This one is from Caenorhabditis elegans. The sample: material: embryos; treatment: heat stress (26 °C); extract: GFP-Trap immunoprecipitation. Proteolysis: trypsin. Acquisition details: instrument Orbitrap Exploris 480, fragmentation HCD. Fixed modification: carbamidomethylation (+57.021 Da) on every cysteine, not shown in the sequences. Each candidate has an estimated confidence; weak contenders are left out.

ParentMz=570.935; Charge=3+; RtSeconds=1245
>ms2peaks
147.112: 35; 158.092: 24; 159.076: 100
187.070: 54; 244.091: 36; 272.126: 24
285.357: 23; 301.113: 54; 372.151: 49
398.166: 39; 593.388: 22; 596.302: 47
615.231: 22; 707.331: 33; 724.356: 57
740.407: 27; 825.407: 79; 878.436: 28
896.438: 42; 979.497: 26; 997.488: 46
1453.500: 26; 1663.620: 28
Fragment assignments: {"147.11": "y1 +K", "596.30": "y5", "724.36": "y6 +Q", "825.41": "y7 +T", "896.44": "y8 +A", "997.49": "y9 +T", "187.07": "b2 +DA", "301.11": "b3 +N", "372.15": "b4 +A", "615.23": "b7 +AGD", "707.33": "y6-NH3", "878.44": "y8-H2O", "159.08": "a2", "244.09": "int. AGD"}
Proposed sequence: DANAAGDVTATQTNAYK 99%
Mods: none
Calculated monoisotopic mass: 1709.7857 Da
Bond coverage: 10 of 16
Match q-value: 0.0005
Taxon: Caenorhabditis elegans
Stretches of unproven order: D1-A2, A5-D7, T13-Y16